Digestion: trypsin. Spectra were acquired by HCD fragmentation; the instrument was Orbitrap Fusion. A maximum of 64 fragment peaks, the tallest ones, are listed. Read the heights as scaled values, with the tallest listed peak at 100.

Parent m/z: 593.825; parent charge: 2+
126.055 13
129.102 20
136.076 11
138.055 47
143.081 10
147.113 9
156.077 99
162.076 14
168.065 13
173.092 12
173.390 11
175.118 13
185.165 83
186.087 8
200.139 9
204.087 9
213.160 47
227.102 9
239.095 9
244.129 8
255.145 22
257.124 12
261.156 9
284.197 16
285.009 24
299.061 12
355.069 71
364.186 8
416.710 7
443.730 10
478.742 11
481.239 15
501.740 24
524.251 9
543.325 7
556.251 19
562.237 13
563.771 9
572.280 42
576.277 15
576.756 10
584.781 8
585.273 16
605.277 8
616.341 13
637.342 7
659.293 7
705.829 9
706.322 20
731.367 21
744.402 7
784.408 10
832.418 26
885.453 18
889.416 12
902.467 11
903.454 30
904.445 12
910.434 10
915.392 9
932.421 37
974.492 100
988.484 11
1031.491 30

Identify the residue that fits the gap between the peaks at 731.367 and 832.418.
gap=101.051; residue=threonine (T); residue mass=101.048

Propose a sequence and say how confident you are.
LVAATDEQIAR
Est. probability: 0.99
Not ruled out: -

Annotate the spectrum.
y1 175.118, a2 185.165, b2 213.160, int AAT 244.129, b3 284.197, y7++ 416.710, y9-H2O++ 478.742, y5 616.341, y6 731.367, y7 832.418, y8 903.454, y9 974.492

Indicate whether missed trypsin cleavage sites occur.
Missed cleavages: none.

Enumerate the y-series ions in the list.
y1, y5, y6, y7, y8 and y9.